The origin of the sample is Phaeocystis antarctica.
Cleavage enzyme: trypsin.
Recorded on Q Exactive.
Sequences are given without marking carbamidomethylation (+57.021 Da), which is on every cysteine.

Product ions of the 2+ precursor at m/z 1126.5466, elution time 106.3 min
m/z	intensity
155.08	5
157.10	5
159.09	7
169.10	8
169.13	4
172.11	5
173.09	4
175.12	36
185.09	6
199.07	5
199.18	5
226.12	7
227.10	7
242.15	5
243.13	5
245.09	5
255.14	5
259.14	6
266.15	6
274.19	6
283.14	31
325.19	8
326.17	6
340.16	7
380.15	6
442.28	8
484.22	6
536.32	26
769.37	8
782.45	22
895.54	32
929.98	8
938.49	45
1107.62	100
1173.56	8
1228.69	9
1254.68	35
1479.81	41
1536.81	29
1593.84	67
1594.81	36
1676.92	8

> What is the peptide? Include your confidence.
1. ECSPGQGGPQFPDIFVYVVR - 99%

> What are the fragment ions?
y(1) = 175.12, y(2) = 274.19, y(4) = 536.32, y(6) = 782.45, y(7) = 895.54, y(9) = 1107.62, y(10) = 1254.68, y(12) = 1479.81, y(13) = 1536.81, y(14) = 1593.84, y(17)^2 = 938.49, y(17)-NH3^2 = 929.98, internal PG = 155.08, internal SP-CO = 157.10, internal SP = 185.09, internal PQ = 226.12, internal PGQ = 283.14, internal PDI = 326.17, internal PGQG = 340.16

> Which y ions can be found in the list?
y1, y2, y4, y6, y7, y9, y10, y12, y13, y14 and y17.

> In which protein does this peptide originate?
C2 domain-containing protein (PANT1444_LOCUS6956, A0A7S0HGU0), residues 526 to 545; number of other genes with the same peptide: 1.

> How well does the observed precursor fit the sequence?
theoretical_mz=1126.5439; error=+2.4 ppm.